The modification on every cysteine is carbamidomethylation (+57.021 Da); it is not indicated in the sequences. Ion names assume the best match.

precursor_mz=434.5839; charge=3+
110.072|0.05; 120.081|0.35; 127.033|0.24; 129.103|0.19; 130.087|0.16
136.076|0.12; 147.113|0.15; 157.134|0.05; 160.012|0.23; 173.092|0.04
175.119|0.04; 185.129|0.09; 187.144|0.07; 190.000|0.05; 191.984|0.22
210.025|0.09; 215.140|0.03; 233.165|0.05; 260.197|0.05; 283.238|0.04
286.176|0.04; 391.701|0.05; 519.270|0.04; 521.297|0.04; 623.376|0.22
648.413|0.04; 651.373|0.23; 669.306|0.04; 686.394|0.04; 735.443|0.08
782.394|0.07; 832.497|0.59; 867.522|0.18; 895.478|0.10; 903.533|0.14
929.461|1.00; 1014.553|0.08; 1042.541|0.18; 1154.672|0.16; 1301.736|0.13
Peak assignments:
y1 147.113
y2 260.197
y3^2 187.144
y8^2 521.297
y9 1154.672
b5 651.373
b7 929.461
b8 1042.541
y1-H2O 129.103
y1-NH3 130.087
a2 233.165
a5 623.376
a8 1014.553
p 1301.736
Imm-H 110.072
Imm-F 120.081
Imm-Y 136.076
Candidates:
  FLRPHYDLLK	99%
Calculated monoisotopic mass: 1300.7292 Da
Precursor mass error: +0.5 ppm
Cleavages seen: 6 of 9
Protein match: Proteasome/cyclosome repeat containing protein (ACA1_105760, L8GMH4)
Residues: 89-98
Observed mass: 1300.730 Da

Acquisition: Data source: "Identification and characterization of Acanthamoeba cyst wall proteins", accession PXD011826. Derived from Acanthamoeba castellanii str. Neff. Experimental condition: strain: Neff; material: purified mature cyst walls. enzyme=trypsin.